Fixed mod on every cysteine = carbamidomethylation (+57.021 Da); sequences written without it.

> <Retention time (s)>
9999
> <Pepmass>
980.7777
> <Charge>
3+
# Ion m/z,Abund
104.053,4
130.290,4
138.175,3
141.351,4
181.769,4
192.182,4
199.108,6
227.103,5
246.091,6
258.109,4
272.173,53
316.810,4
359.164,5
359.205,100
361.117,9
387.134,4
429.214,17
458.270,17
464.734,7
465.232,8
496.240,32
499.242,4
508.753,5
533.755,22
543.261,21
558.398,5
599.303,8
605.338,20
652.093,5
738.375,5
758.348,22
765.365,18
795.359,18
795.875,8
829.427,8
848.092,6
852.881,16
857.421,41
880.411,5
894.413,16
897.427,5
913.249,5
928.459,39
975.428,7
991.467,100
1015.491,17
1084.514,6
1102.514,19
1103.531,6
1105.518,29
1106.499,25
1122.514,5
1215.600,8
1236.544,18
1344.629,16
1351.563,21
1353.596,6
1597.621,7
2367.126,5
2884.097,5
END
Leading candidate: NRNSASQVASSLENMDMNPECFVSPR [99%]
Modifications: only the fixed ones
Elemental formula: C118H190N38O44S3
Calculated monoisotopic mass: 2939.2960 Da
Explained intensity: 81%
Protein's organism: Homo sapiens
Identified fragments:
ion	m/z
Imm-M	104.053
int. PE-CO	199.108
int. PE	227.103
int. NM	246.091
y2	272.173
y3	359.205
int. NMD	361.117
int. PEC	387.134
b8 2+	429.214
y4	458.270
b9 2+	464.734
y8 2+	496.240
b10-H2O 2+	499.242
b5	543.261
b12-H2O 2+	599.303
y5	605.338
b7	758.348
y6	765.365
b15 2+	795.359
a8	829.427
b16 2+	852.881
b8	857.421
y7	894.413
b9	928.459
b18 2+	975.428
y8	991.467
b10	1015.491
b11-H2O	1084.514
b11	1102.514
y9	1105.518
b12	1215.600
y10	1236.544
b13	1344.629
y11	1351.563

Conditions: Sample from Homo sapiens. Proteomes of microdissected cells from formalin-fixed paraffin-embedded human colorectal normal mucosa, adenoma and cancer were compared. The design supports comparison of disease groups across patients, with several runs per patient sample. The sample: material: colorectal tissue, microdissected cells (FFPE); clinical group: cancer. The enzyme used for digestion was trypsin. Spectra were acquired by HCD fragmentation.